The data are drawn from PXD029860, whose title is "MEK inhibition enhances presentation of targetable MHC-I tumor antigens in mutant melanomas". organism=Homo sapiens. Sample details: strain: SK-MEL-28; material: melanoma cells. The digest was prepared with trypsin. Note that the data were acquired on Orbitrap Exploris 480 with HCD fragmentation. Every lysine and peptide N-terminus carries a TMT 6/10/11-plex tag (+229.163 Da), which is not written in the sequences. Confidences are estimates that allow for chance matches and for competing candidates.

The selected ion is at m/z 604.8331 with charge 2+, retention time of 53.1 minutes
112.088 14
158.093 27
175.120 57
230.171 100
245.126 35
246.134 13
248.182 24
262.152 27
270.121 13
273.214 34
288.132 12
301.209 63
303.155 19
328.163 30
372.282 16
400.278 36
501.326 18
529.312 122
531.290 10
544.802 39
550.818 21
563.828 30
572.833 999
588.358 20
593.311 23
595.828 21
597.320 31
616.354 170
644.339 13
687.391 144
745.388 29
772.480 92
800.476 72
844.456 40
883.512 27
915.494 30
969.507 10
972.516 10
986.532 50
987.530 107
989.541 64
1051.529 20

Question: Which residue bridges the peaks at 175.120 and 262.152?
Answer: For a gap of 87.032, the match is serine (S), with residue mass 87.032.

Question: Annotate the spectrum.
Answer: 572.833 [p-CH4SO++], 616.354 [b4], 687.391 [b5], 529.312 [y5-CH4SO], 230.171 [intact tag], 772.480 [a6], 800.476 [b6], 301.209 [b1], 175.120 [y1], 844.456 [y8-CH4SO], 400.278 [b2], 245.126 [y2-NH3], 273.214 [a1], 745.388 [y7-CH4SO], 883.512 [b7-CH4SO], 158.093 [y1-NH3], 262.152 [y2], 593.311 [y5], 595.828 [p-H2O++], 588.358 [a4], 501.326 [b3], 372.282 [a2], 112.088 [immonium R-NH3], 644.339 [y6-CH4SO]

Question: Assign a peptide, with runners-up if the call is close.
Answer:
* AVTDAIM[+15.9949]SR, probability 99%

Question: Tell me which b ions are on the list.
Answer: b1, b2, b3, b4, b5 and b6.

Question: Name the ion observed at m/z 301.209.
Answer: The identity of the m/z 301.209 peak is b1: the first residue (A), charge 1+.

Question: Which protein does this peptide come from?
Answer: E3 ubiquitin-protein ligase synoviolin (SYVN1, Q86TM6), residues 258 to 266.

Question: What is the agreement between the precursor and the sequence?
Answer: The m/z should be 604.8290 in theory, so the error is +6.8 ppm.